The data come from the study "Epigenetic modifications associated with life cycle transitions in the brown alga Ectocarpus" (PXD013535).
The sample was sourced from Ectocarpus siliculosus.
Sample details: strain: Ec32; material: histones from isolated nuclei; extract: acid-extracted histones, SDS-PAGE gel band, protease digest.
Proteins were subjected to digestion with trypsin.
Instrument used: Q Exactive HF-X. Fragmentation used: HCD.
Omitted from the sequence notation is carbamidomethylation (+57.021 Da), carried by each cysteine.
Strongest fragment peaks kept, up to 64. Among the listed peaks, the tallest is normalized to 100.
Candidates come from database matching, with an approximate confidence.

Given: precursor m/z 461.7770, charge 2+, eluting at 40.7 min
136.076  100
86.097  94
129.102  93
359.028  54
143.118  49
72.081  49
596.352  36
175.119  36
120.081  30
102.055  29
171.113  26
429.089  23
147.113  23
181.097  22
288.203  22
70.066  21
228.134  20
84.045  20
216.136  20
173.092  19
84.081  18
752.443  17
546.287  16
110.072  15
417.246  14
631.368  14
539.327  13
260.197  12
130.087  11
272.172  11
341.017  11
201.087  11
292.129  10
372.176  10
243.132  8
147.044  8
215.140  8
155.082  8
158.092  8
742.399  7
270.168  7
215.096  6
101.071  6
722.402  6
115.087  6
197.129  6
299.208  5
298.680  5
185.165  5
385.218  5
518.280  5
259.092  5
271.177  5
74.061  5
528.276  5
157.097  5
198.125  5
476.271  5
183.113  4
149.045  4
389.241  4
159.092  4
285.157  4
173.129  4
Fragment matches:
y1 +R	175.119
y2 +P	272.172
y5 +PGI	539.327
y5^2+	270.168
y6 +G	596.352
y6^2+	298.680
y8 +GV	752.443
b2 +AV	171.113
b3 +G	228.134
y1-NH3	158.092
a2	143.118
P immonium	70.066
V immonium	72.081
L/I immonium	86.097
Putative peptide: AVGVGPGIPR
Conf.: 99%
PTMs: none; Mass error: -0.2 ppm; Intensity explained: 34%; Cleavages seen: 6 of 9; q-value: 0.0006; Protein: Similar to Uncharacterized protein conserved in bacteria with a cystatin-like fold (Esi_0027_0133, D7FUF9); Species: Ectocarpus siliculosus; Neutral mass: 921.539 Da; Residues the ladder does not order: A1-V2, P6-I8